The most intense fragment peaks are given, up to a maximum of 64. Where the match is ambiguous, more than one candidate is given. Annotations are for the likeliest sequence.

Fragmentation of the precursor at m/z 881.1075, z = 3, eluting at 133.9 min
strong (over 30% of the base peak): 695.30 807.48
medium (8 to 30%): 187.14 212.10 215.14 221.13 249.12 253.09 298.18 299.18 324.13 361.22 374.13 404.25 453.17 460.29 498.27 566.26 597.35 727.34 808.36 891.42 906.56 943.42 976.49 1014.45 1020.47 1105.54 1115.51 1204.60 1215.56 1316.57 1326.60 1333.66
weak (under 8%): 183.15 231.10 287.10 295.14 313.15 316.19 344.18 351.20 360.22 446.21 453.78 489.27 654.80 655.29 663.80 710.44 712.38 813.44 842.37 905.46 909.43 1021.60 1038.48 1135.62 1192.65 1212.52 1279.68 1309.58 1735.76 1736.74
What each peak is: y3 +SVR 361.22, y4 +V 460.29, y5 +H 597.35, y5^2 299.18, y6 +L 710.44, y7 +P 807.48, y7^2 404.25, y8 +V 906.56, y8^2 453.78, y10 +ND 1135.62, y11 +G 1192.65, y12 +S 1279.68, b2 +FT 249.12, b6 712.38, b7 +T 813.44, b11 1215.56, b16 1735.76, a2 221.13, int(GND) 287.10, int(SGND) 374.13
Call: FTVNLHTN[+0.9840]TADFSGNDVPLHVSVR
Conf.: medium, 75%
Other candidates: FTVN[+0.9840]LHTNTADFSGNDVPLHVSVR (very low, 15%)
The fragments leave the site open.
Species: Caenorhabditis elegans

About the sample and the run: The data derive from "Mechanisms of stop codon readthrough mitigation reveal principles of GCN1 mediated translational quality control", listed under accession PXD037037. Organisms in this study: Caenorhabditis elegans and Homo sapiens. The digesting enzyme was trypsin. How were the spectra acquired? On Q Exactive HF, using HCD.